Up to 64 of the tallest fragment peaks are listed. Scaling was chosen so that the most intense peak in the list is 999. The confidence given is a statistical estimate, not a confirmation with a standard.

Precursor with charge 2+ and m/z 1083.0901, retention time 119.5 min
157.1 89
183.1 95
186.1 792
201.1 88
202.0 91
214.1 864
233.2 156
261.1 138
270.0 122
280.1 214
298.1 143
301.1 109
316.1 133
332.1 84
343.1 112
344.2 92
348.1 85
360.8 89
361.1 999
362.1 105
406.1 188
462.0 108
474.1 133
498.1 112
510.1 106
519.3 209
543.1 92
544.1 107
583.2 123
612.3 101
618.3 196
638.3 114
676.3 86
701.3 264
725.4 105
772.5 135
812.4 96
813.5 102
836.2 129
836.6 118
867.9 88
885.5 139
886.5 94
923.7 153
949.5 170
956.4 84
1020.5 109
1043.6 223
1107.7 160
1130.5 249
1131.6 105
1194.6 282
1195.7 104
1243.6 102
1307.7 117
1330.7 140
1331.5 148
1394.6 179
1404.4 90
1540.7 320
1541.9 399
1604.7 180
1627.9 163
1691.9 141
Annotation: 186.1 (a2) | 201.1 (y2-NH3) | 214.1 (b2) | 343.1 (b3-H2O) | 361.1 (b3) | 362.1 (b3 isotope) | 406.1 (y4) | 474.1 (b4) | 519.3 (y5) | 618.3 (y6) | 949.5 (y9) | 1020.5 (y10) | 1107.7 (y11) | 1194.6 (y12) | 1195.7 (y12 isotope) | 1307.7 (y13) | 1394.6 (y14) | 1604.7 (y16) | 1691.9 (y17)
Putative peptide: NVFISPLSISSALAM(+15.99)VLMGAK, low; NVFISPLSLSSALAM(+15.99)VLMGAK, low
Neutral mass: 2164.166 Da

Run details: Cleavage enzyme: trypsin. Precursor fragmentation: HCD. The fragment scans are low resolution (about ±0.5 m/z).